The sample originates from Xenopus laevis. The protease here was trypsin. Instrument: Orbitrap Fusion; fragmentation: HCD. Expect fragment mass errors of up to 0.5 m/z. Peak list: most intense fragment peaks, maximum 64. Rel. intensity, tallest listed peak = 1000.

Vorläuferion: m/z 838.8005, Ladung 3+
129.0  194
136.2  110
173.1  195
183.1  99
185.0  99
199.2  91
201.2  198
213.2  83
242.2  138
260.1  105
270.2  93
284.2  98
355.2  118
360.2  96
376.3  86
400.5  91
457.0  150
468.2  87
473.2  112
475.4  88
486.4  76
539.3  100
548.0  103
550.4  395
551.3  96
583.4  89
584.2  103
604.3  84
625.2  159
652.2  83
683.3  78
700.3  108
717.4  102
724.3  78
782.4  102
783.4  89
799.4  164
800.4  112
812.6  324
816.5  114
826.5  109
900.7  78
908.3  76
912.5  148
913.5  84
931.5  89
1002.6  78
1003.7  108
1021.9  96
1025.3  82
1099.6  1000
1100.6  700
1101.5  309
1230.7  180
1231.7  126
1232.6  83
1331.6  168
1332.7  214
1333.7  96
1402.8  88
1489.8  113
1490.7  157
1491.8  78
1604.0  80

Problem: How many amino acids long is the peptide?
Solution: It has 24 residues.

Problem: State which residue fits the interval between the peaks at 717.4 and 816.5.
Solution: Observed difference: 99.1. Matching residue: valine (V). Residue mass: 99.1.

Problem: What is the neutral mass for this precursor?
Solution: Result 2513.380 Da; calc: (m/z − 1.00728) × 3.

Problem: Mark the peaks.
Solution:
| m/z | ion |
|---|---|
| 376.3 | y3+ +TKK |
| 475.4 | y4+ +V |
| 604.3 | y5+ +E |
| 717.4 | y6+ +L |
| 816.5 | y7+ +V |
| 931.5 | y8+ +D |
| 1002.6 | y9+ +A |
| 1099.6 | y10+ +P |
| 550.4 | y10++ |
| 1230.7 | y11+ +M |
| 1331.6 | y12+ +T |
| 1402.8 | y13+ +A |
| 1489.8 | y14+ +S |
| 908.3 | y17++ +VLL |
| 1021.9 | y19++ +QV |
| 201.2 | b2+ +LS |
| 473.2 | b5+ +SNA |
| 700.3 | b7+ +QV |
| 799.4 | b8+ +V |
| 912.5 | b9+ +L |
| 183.1 | b2-H2O+ |
| 270.2 | b3-H2O+ |
| 584.2 | b6-NH3+ |
| 683.3 | b7-NH3+ |
| 782.4 | b8-NH3+ |
| 173.1 | a2+ |
| 260.1 | a3+ |
| 583.4 | b12-H2O++ or b6-H2O+ |
| 1100.6 | y10+ isotope |
| 1231.7 | y11+ isotope |

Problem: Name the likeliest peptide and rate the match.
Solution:
1. LSSNAQVVLLSATMPADVLEVTKK - 99%

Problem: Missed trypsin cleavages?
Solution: 1, namely after K23.

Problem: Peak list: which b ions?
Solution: b2, b5, b7, b8 and b9.

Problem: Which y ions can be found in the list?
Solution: y3, y4, y5, y6, y7, y8, y9, y10, y11, y12, y13, y14, y17 and y19.

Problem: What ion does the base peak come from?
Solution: The signal at m/z 1099.6 is annotated y10+: the last 10 residues (PADVLEVTKK), charge 1+.